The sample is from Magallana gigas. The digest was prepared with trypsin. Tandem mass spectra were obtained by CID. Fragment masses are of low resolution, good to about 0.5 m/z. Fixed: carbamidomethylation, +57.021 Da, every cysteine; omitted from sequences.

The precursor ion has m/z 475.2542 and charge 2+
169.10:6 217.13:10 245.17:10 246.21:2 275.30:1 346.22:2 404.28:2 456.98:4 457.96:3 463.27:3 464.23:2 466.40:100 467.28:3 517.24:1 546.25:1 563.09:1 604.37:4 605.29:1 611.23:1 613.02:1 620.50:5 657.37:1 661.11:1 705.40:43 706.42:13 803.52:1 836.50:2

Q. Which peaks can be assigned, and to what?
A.
  404.28 y3
  604.37 y5
  705.40 y6
  245.17 b2
  346.22 b3
  657.37 b6-H2O
  217.13 a2
  466.40 p-H2O^2
  605.29 y5+i
  706.42 y6+i

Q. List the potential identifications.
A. IMTSIEQK
Conf.: high, 99%

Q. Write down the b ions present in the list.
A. b2 and b3.

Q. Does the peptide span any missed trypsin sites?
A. No, none.